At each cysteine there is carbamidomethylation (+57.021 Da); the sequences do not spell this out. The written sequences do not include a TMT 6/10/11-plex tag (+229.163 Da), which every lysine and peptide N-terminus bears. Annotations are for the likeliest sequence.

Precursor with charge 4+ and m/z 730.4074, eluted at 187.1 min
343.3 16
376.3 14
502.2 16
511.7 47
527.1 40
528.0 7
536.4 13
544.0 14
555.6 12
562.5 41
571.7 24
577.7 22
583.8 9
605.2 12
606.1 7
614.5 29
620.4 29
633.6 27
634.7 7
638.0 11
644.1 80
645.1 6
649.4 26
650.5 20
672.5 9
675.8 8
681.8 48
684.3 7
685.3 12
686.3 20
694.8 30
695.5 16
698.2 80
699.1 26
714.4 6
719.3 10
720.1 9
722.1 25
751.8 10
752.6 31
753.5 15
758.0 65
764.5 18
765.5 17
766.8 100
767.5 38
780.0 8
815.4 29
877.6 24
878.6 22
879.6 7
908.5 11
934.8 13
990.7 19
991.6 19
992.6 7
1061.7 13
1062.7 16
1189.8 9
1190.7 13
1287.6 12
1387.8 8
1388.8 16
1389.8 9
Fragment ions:
y4 536.4
y5 +I 649.4
y6 +D 764.5
y7 +L 877.6
y8 +L 990.7
y9 +A 1061.7
y10 +Q 1189.8
y12 +PT 1387.8
y12++ 694.8
y22+++ 780.0
b4 695.5
b8++ 527.1
b9++ +G 555.6
b10++ +V 605.2
b11++ +G 633.6
b12++ +E 698.2
b13++ +H 766.8
b13+++ 511.7
b14++ +P 815.4
b15+++ +T 577.7
b17+++ +QA 644.1
b18+++ +L 681.8
b19+++ +L 719.3
b10-H2O 1190.7
Best match: RPVINAGDGVGEHPTQALLDIFTIR - 0.99
Mods: only the fixed ones | Chemical formula: C127[13C]4H213N36[15N]O38 | Calculated monoisotopic mass: 2917.5977 Da | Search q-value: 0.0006 | Protein: Multifunctional protein CAD (CAD, P27708) | Location: 2040-2064 | Stretches of unproven order: R1-V3, N5-D8, F22-R25

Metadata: This sample is of Homo sapiens origin. Sample details: run type: fraction series; strain: Jurkat; material: cells; health: T-cell acute lymphoblastic leukemia cell line; time: 4 hours; tmt channels: vehicle (DMSO) x3, ALV1 1 µM, ALV2 1 µM; fraction: 22. The sample was digested using trypsin. The peptide ions were fragmented by CID; the mass spectrometer was Orbitrap Fusion Lumos. Fragment tolerance: 0.5 m/z.